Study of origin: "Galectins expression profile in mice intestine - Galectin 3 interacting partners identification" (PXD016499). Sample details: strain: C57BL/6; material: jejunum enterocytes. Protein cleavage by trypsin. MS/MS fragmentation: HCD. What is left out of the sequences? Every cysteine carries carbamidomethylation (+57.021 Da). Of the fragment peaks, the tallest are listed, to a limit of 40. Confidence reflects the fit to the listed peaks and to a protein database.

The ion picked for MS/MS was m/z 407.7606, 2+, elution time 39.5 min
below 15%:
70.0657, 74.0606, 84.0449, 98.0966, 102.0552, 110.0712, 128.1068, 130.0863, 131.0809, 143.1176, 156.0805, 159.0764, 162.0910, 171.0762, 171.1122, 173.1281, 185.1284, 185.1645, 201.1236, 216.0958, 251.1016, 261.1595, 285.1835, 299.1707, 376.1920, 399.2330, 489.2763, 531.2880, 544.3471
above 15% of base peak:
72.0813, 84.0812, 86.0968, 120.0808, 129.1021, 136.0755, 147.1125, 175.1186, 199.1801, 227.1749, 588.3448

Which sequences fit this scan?
LIVISNR (95%)

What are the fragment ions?
y1 = 175.12; y3 = 376.19; y4 = 489.28; y5 = 588.34; b2 = 227.17; a2 = 199.18; internal-IS-CO = 173.13; internal-IS = 201.12; V immonium = 72.08; L/I immonium = 86.10